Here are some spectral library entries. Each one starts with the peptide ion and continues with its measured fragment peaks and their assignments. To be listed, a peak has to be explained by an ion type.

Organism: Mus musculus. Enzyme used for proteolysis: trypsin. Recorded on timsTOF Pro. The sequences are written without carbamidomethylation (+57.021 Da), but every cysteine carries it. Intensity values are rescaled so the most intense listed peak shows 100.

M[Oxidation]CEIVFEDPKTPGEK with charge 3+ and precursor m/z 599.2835
308.076 (6) <b2>
327.208 (8) <internal PKT>
430.236 (22) <y4>
531.290 (17) <y5>
550.204 (22) <b4>
649.279 (13) <b5>
659.378 (26) <y6>
680.369 (34) <y12^2+>
756.433 (100) <y7>
824.908 (6) <y14^2+>
1000.507 (21) <y9>
1147.577 (88) <y10>
1246.656 (65) <y11>
1488.778 (34) <y13>
1795.848 (83) <prec>
Probability: 99%

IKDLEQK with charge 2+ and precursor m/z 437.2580
257.164 (3) <y2-18>
275.173 (3) <y2>
357.214 (2) <b3>
386.208 (13) <y3-18>
404.221 (3) <y3>
517.304 (20) <y4>
571.355 (3) <a5>
599.347 (6) <b5>
614.318 (10) <y5-18>
615.302 (2) <y5-17>
632.332 (65) <y5>
710.375 (3) <b6-17>
742.429 (5) <y6-18>
743.409 (12) <y6-17>
760.426 (100) <y6>
873.518 (7) <prec>
Probability: 99%

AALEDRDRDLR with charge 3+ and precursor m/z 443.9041
288.206 (29) <y2>
396.548 (15) <y9^3+>
437.899 (23) <prec-18^3+>
537.771 (14) <y8^2+>
543.270 (17) <internal DRDR>
594.322 (20) <y9^2+>
620.832 (24) <y10-18^2+>
674.364 (16) <y5>
771.382 (15) <b7>
830.456 (52) <y6>
945.484 (29) <y7>
1042.504 (100) <b9>
1057.507 (64) <y8-17>
1170.601 (83) <y9-17>
1241.636 (93) <y10-17>
1258.659 (24) <y10>
Probability: 99%

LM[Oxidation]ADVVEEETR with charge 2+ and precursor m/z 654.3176
332.164 (4) <b3>
447.194 (11) <b4>
534.262 (6) <y4>
663.301 (38) <y5>
744.354 (3) <y6-18>
762.371 (60) <y6>
861.446 (18) <y7>
976.476 (23) <y8>
1047.510 (100) <y9>
1307.625 (30) <prec>
Probability: 99%